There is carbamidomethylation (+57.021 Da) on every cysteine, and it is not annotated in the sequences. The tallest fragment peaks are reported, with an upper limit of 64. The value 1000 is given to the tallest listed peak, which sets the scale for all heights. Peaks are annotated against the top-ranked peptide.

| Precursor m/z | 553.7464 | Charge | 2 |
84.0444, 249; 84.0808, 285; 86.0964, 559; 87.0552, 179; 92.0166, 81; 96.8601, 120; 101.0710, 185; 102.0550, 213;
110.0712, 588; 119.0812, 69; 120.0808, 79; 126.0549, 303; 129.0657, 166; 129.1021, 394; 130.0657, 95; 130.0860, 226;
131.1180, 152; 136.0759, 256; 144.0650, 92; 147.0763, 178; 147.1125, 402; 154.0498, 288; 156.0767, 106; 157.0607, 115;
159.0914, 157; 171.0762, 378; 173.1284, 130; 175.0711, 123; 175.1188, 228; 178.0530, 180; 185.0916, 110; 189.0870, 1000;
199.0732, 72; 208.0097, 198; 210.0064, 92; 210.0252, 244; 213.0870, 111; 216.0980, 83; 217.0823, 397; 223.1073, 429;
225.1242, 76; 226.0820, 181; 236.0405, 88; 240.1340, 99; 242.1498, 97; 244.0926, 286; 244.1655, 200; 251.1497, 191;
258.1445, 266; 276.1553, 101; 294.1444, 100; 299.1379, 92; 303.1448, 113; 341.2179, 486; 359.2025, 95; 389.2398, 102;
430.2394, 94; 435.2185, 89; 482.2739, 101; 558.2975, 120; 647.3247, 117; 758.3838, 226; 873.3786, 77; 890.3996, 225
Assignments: {"147.1125": "y1 +K", "276.1553": "y2 +E", "389.2398": "y3 +L", "647.3247": "y5 +EE", "217.0823": "b2 +SE", "129.1021": "y1-H2O", "130.0860": "y1-NH3", "258.1445": "y2-H2O", "873.3786": "y7-NH3", "199.0732": "b2-H2O", "189.0870": "a2", "84.0444": "imm. E-H2O", "84.0808": "imm. K-NH3", "86.0964": "imm. L/I", "87.0552": "imm. N", "102.0550": "imm. E"}
Best candidate: SENEEELEK
Assignment confidence: very high
Formula: C44H71N11O22
Calculated monoisotopic mass: 1105.4775 Da
Precursor error: +0.7 ppm
Share of listed intensity explained: 36%
Bonds covered: 5 of 8
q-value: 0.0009
Protein: Metaxin-1 (Mtx1, P47802)
Protein positions: 160-168
Observed mass: 1105.478 Da
Residues whose order the peaks leave open: S1-E2, N3-E4

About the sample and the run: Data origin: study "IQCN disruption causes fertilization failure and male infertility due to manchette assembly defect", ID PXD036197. Origin (species): Mus musculus. Recorded for this sample: strain: C57BL/6J; material: testis; time: 8 weeks of age; extract: calmodulin immunoprecipitation eluate. The proteins had been digested by trypsin. The mass spectrometer used for acquisition was Q Exactive HF. Processing: isotope clusters collapsed and converted to charge 1; other peaks left as measured.